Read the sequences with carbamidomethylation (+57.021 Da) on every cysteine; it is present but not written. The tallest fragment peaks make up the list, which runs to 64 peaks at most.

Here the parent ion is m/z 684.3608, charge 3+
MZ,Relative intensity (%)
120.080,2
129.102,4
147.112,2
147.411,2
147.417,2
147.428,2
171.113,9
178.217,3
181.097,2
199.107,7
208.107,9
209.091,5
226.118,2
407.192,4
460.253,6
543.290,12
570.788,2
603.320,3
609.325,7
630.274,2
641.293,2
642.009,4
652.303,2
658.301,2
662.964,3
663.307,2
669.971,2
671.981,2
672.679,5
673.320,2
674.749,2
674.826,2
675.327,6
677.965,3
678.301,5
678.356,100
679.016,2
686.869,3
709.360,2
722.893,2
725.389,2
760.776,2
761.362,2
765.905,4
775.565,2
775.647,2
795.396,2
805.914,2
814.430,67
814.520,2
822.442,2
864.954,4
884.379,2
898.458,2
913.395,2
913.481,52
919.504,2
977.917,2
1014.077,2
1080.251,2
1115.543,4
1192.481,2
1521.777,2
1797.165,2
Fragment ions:
y6	725.389
y7	822.442
y8	919.504
y8²⁺	460.253
y12²⁺	686.869
y14²⁺	765.905
y15²⁺	814.430
y16²⁺	864.954
y17²⁺	913.481
y17³⁺	609.325
b2	226.118
y15-NH3²⁺	805.914
b2-H2O	208.107
b2-NH3	209.091
b4-NH3	407.192
b11-NH3	1115.543
p-H2O³⁺	678.356
PT-CO internal	171.113
PT-H2O internal	181.097
PT internal	199.107
Peptide call: QPPTPSAARPEPPPPQVER, 0.90
Formula: C90H143N27O28; Calculated mass: 2050.0596 Da; Error: +0.5 ppm; Matched intensity: 72%; Bond coverage: 8 of 18; Observed mass: 2050.061 Da

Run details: Experimental condition: run type: standard. Precursor fragmentation: HCD. Source: synthetic peptides.